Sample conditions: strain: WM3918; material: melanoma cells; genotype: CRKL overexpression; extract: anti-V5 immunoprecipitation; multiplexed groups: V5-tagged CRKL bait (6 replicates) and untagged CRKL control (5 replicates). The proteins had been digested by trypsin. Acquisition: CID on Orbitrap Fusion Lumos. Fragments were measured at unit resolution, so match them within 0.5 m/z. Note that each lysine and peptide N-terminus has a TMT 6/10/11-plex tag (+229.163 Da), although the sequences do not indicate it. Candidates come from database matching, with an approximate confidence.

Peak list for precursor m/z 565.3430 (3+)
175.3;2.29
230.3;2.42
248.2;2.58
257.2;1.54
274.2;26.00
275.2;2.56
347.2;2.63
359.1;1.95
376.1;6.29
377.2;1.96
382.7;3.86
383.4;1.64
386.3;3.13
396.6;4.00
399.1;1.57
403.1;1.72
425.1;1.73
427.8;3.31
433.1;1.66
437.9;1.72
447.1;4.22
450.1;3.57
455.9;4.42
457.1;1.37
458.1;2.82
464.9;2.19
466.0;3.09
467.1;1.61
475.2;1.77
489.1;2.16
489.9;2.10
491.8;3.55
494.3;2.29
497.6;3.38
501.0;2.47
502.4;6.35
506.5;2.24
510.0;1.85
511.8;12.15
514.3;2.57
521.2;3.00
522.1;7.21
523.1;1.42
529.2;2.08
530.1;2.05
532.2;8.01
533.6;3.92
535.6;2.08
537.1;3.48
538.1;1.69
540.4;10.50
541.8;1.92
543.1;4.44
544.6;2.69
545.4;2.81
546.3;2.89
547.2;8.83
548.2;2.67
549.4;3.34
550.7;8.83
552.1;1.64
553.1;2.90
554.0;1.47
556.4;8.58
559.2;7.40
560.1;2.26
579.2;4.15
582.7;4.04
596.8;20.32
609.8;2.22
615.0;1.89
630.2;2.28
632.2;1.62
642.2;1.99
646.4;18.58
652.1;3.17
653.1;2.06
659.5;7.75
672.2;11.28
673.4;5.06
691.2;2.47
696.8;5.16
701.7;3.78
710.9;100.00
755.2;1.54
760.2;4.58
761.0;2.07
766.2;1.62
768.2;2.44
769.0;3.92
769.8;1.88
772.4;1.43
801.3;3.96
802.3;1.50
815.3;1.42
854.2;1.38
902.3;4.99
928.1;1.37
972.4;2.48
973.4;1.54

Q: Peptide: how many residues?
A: Residue count: 13.

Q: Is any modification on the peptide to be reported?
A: No modifications to list.

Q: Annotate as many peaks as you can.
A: y_2 at 274.2; y_4 at 502.4; y_6 at 672.2; b_7++ at 511.8; b_8++ at 540.4; b_9++ at 596.8; b_10++ at 646.4; b_11++ at 710.9; y_6 isotope at 673.4

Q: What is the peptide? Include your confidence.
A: {"RPLPVTEGLVEVR": "99%"}

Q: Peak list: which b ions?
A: b7, b8, b9, b10 and b11.

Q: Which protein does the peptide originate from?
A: Lysyl oxidase homolog 3 (LOXL3, P58215), residues 180 to 192.

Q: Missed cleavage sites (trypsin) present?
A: Zero missed sites.

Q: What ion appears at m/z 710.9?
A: Peak at m/z 710.9, assigned b_11++: the first 11 residues (RPLPVTEGLVE), charge 2+.